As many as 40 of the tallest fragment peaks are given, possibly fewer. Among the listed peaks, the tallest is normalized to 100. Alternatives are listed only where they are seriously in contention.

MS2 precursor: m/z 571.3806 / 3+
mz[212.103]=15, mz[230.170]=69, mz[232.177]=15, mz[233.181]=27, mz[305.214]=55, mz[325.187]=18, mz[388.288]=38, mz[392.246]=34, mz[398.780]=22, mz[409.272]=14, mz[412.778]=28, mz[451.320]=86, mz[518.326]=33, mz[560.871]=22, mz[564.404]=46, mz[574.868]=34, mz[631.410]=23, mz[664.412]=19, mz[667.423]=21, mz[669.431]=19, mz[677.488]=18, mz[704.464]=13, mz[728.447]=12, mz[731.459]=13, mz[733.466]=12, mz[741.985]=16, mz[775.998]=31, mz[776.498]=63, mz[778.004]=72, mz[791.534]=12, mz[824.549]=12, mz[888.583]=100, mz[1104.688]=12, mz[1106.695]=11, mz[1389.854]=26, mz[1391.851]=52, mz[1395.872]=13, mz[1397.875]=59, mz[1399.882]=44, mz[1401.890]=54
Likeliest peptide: (tmtpro)-SK(tmtpro)PNLLK(tmtpro)
Conf.: high
Molecular formula: C60[13C]21H141N13[15N]6O19
Calculated monoisotopic mass: 1711.1178 Da
Precursor error: +1.3 ppm
Bond coverage: 6 of 6
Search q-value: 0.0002
Order taken from the database: none
Ions assigned: 888.583 (y5); 451.320 (y1); 305.214 (whole tag); 564.404 (y2); 392.246 (b1); 574.868 (b5^2); 518.326 (b4^2); 412.778 (b2^2); 631.410 (b6^2); 325.187 (internal-PNL); 677.488 (y3); 824.549 (b2); 791.534 (y4)

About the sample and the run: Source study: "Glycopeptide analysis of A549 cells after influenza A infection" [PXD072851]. Experimental condition: organism: Homo sapiens; influenza A virus; strain: A549; material: cells; fraction: F14. The proteins had been digested by trypsin. The peptide ions were fragmented by HCD.